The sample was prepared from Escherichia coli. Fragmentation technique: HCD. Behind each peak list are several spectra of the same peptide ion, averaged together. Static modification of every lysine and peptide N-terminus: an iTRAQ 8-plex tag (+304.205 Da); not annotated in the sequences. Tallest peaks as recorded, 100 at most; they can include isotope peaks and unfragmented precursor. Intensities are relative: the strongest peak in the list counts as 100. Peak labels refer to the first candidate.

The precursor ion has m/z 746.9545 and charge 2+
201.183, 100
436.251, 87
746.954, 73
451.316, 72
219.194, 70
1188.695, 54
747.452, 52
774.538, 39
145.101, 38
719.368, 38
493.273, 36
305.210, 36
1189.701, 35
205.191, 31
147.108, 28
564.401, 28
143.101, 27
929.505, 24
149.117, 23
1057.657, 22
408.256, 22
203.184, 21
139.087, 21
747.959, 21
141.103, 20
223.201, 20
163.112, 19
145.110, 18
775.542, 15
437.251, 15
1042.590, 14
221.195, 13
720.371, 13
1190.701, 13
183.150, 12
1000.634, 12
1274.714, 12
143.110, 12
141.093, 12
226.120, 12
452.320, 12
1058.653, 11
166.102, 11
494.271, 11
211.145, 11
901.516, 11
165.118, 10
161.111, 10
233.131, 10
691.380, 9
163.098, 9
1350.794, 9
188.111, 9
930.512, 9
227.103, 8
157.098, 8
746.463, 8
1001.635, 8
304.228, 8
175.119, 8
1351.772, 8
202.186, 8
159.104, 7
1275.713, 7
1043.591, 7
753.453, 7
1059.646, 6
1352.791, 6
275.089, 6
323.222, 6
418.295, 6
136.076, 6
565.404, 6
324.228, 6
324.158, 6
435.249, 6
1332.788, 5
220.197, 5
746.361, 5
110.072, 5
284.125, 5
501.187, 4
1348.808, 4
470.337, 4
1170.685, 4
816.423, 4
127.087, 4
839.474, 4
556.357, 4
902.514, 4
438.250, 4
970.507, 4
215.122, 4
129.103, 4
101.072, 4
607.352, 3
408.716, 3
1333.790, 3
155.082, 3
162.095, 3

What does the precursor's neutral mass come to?
1491.894 Da. Working: subtract the proton mass 1.00728 from the m/z, then multiply by 2.

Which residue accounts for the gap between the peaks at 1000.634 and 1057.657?
The match is glycine (G): gap 57.023, residue mass 57.021.

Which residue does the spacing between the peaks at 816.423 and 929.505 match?
The peaks are 113.082 apart, matching leucine or isoleucine (L/I) with residue mass 113.084.

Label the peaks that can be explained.
451.316 [y1] | 564.401 [y2] | 774.538 [y4] | 1000.634 [y6] | 1057.657 [y7] | 436.251 [b1] | 493.273 [b2] | 719.368 [b4] | 816.423 [b5] | 929.505 [b6] | 1042.590 [b7] | 408.256 [a1] | 691.380 [a4] | 901.516 [a6] | 746.954 [precursor 2+] | 284.125 [internal GPE] | 324.158 [internal PEP] | 324.228 [internal PII] | 305.210 [tag ion] | 437.251 [b1 isotope] | 438.250 [b1 2nd isotope] | 452.320 [y1 isotope] | 494.271 [b2 isotope] | 565.404 [y2 isotope] | 720.371 [b4 isotope] | 747.452 [precursor 2+ isotope] | 747.959 [precursor 2+ 2nd isotope] | 775.542 [y4 isotope] | 902.514 [a6 isotope] | 930.512 [b6 isotope] | 1001.635 [y6 isotope] | 1043.591 [b7 isotope] | 1058.653 [y7 isotope] | 1059.646 [y7 2nd isotope]

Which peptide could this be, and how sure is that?
* MGPEPIIK: 0.99